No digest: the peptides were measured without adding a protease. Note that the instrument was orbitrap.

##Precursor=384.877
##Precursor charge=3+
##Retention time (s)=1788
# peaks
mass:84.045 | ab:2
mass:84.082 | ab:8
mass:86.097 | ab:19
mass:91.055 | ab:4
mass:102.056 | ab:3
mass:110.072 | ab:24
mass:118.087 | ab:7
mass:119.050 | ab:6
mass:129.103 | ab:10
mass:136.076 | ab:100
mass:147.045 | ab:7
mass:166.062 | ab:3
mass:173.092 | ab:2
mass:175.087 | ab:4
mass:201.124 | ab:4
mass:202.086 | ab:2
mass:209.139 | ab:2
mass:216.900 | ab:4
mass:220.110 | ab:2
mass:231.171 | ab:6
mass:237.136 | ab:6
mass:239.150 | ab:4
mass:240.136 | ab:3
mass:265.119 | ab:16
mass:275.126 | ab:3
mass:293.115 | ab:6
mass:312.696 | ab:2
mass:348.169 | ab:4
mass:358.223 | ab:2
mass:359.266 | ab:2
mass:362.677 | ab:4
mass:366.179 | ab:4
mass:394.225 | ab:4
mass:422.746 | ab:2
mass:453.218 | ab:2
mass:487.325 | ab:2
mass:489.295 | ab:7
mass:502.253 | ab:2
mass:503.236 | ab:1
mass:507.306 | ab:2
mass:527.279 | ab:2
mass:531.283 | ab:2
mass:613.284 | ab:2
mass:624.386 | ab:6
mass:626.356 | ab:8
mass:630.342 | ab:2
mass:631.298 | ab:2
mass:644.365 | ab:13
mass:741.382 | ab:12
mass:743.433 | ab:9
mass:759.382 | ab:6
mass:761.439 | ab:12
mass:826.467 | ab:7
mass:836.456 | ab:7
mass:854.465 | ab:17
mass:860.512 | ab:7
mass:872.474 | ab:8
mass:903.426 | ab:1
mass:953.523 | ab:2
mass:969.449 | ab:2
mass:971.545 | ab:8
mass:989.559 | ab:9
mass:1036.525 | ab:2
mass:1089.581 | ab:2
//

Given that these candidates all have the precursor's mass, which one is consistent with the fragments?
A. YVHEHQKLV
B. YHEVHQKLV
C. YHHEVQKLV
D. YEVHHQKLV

Answer: D

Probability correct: 99%
Ion assignments: [(84.05, "imm E-18"), (84.08, "imm K-17"), (86.10, "imm L/I"), (102.06, "imm E"), (110.07, "imm H"), (118.09, "y1"), (136.08, "imm Y"), (209.14, "internal-VH-28"), (231.17, "y2"), (237.14, "internal-VH"), (275.13, "internal-HH"), (293.12, "b2"), (312.70, "y5^2+"), (348.17, "internal-EVH-18"), (359.27, "y3"), (366.18, "internal-EVH"), (453.22, "b7-17^2+"), (487.33, "y4"), (502.25, "internal-VHHQ"), (503.24, "internal-EVHH"), (507.31, "internal-HQKL"), (531.28, "internal-HHQK"), (624.39, "y5"), (761.44, "y6"), (860.51, "y7"), (971.55, "y8-18"), (989.56, "y8")]